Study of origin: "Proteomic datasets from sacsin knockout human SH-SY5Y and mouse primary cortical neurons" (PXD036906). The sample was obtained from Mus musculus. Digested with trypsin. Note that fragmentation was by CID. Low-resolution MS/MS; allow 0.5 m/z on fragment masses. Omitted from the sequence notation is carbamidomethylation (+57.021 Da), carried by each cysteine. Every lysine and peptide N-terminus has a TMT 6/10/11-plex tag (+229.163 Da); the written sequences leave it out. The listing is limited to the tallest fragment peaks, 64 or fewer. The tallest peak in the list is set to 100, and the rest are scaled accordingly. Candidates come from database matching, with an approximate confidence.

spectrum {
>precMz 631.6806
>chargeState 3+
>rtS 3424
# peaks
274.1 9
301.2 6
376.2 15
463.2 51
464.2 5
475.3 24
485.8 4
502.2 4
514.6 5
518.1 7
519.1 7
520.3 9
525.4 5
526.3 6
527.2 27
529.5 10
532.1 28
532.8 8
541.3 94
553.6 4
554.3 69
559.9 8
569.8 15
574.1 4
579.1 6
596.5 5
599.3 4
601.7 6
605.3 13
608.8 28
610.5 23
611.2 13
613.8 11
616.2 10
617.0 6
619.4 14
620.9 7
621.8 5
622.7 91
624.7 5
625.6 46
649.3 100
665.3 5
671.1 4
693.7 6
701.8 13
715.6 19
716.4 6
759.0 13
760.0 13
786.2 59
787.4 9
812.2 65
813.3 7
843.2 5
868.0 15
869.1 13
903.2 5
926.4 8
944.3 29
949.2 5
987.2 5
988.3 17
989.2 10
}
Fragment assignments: y1 at 376.2, y2 at 463.2, y3 at 649.3, y4 at 812.2, y5++ at 475.3, y7++ at 554.3, b1 at 301.2, b6 at 786.2, b7 at 843.2, b8 at 944.3, b9++ at 541.3, b10++ at 622.7, b11++ at 715.6, b8-H2O at 926.4, b10-H2O++ at 613.8, parent-H2O+++ at 625.6, y2 isotope at 464.2, b6 isotope at 787.4, y4 isotope at 813.3
Top hit: ASLGIDGTHYWSK
ID confidence: 0.99
Error: +0.1 ppm; Matched intensity: 62%; Bonds covered: 8 of 12; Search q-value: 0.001; Protein match: Dihydropyrimidinase-related protein 3 (Dpysl3, Q62188); Organism: Mus musculus; Measured neutral mass: 1892.020 Da; Specificity: one end was not made by the enzyme